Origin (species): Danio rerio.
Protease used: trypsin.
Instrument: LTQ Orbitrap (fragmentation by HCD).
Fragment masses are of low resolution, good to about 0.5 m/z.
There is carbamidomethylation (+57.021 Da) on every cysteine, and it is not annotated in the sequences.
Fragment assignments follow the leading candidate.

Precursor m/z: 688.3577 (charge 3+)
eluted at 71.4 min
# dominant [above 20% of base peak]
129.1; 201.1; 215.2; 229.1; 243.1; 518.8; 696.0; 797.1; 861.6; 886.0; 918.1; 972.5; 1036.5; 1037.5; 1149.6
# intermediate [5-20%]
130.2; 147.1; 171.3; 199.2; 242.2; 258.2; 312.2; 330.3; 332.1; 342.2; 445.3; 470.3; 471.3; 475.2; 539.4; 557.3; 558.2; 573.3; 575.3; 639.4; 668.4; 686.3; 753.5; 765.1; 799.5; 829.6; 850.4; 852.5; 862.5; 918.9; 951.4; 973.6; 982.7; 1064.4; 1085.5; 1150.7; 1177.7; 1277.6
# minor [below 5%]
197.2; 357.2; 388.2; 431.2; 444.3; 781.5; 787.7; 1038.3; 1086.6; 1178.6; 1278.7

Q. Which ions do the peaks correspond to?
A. 147.1 (y1) | 388.2 (y3) | 475.2 (y4) | 332.1 (y6^2+) | 470.3 (y8^2+) | 1036.5 (y9) | 518.8 (y9^2+) | 1149.6 (y10) | 575.3 (y10^2+) | 1277.6 (y11) | 639.4 (y11^2+) | 696.0 (y12^2+) | 753.5 (y13^2+) | 797.1 (y14^2+) | 861.6 (y15^2+) | 918.1 (y16^2+) | 982.7 (y17^2+) | 229.1 (b2) | 342.2 (b3) | 471.3 (b4) | 129.1 (y1-H2O) | 258.2 (y2-NH3) | 852.5 (y15-H2O^2+) | 829.6 (b15-H2O^2+) | 886.0 (b16-H2O^2+) | 201.1 (a2) | 1037.5 (y9 M+1) | 1150.7 (y10 M+1) | 1278.7 (y11 M+1)

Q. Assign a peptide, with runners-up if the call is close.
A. VELESDIKLPEM[Oxidation]TSSIQK (firm)

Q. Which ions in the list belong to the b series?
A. b2, b3 and b4.